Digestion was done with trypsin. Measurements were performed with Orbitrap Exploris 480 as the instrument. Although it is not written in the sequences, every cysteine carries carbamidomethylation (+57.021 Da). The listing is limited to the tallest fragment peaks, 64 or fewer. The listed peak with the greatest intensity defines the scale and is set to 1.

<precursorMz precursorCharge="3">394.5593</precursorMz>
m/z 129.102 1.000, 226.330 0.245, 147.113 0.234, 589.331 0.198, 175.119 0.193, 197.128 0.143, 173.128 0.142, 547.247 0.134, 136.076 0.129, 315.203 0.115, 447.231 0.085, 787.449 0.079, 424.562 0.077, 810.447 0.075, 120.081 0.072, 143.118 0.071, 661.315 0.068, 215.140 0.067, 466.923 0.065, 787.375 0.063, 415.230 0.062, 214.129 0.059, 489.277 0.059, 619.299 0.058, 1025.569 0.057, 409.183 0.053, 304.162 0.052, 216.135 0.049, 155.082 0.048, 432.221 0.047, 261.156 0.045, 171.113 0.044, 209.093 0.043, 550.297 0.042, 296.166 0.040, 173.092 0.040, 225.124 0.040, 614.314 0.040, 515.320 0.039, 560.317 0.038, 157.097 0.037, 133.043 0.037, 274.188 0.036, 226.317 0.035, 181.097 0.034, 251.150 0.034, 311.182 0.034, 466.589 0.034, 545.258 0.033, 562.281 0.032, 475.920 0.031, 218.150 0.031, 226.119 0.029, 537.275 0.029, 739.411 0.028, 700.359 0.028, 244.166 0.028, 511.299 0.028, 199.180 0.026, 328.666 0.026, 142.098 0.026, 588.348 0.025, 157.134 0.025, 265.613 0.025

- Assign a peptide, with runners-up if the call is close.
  {"GVSKAVEHINK": "99%"}

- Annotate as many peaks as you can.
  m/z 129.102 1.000 a2, 226.330 0.245 unassigned, 147.113 0.234 y1, 589.331 0.198 unassigned, 175.119 0.193 unassigned, 197.128 0.143 unassigned, 173.128 0.142 unassigned, 547.247 0.134 unassigned, 136.076 0.129 unassigned, 315.203 0.115 internal VSK, 447.231 0.085 unassigned, 787.449 0.079 unassigned, 424.562 0.077 unassigned, 810.447 0.075 y7, 120.081 0.072 unassigned, 143.118 0.071 unassigned, 661.315 0.068 unassigned, 215.140 0.067 unassigned, 466.923 0.065 unassigned, 787.375 0.063 unassigned, 415.230 0.062 unassigned, 214.129 0.059 unassigned, 489.277 0.059 unassigned, 619.299 0.058 unassigned, 1025.569 0.057 y9, 409.183 0.053 unassigned, 304.162 0.052 unassigned, 216.135 0.049 a3, 155.082 0.048 unassigned, 432.221 0.047 unassigned, 261.156 0.045 y2, 171.113 0.044 unassigned, 209.093 0.043 unassigned, 550.297 0.042 unassigned, 296.166 0.040 unassigned, 173.092 0.040 unassigned, 225.124 0.040 unassigned, 614.314 0.040 unassigned, 515.320 0.039 unassigned, 560.317 0.038 unassigned, 157.097 0.037 b2, 133.043 0.037 unassigned, 274.188 0.036 unassigned, 226.317 0.035 unassigned, 181.097 0.034 unassigned, 251.150 0.034 unassigned, 311.182 0.034 unassigned, 466.589 0.034 unassigned, 545.258 0.033 unassigned, 562.281 0.032 unassigned, 475.920 0.031 unassigned, 218.150 0.031 unassigned, 226.119 0.029 b3-H2O, 537.275 0.029 unassigned, 739.411 0.028 y6, 700.359 0.028 unassigned, 244.166 0.028 unassigned, 511.299 0.028 y4, 199.180 0.026 unassigned, 328.666 0.026 unassigned, 142.098 0.026 unassigned, 588.348 0.025 unassigned, 157.134 0.025 unassigned, 265.613 0.025 unassigned

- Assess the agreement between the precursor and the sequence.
  From the calculated m/z, 394.5594, an error of -0.3 ppm follows.